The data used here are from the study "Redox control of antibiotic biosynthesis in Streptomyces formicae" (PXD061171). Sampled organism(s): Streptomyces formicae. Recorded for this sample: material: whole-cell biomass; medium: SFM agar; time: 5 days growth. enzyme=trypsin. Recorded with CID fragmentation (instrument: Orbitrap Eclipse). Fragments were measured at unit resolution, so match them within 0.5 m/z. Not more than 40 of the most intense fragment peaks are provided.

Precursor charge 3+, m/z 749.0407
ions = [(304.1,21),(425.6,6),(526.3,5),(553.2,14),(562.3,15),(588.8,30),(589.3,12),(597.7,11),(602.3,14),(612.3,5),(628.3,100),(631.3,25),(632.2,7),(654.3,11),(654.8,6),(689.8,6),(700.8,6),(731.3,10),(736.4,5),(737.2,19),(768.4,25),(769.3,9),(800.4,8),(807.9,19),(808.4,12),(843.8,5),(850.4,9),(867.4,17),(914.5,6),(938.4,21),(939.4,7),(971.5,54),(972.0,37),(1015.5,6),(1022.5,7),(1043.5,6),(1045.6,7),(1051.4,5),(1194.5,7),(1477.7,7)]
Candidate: (+304.21)-AETMLGDTAIAVHPDDER (confidence 0.99)
Molecular formula: C88[13C]7H154N24[15N]2O34S; Residues the ladder does not order: A1-L5, G6-D7, T8-A9, P14-D15, E17-R18
Annotated peaks: {"y2": 304.1, "y5": 631.3, "y6": 768.4, "y7": 867.4, "y8": 938.4, "y9": 1051.4, "y9++": 526.3, "y11++": 612.3, "b5": 850.4, "b7": 1022.5, "b9": 1194.5, "b9++": 597.7, "b10++": 654.3, "b12": 1477.7, "b13++": 807.9, "b15++": 914.5, "b16++": 971.5, "b9-H2O++": 588.8, "y10++ or b8++": 562.3, "y5 13C": 632.2, "y6 13C": 769.3, "y8 13C": 939.4}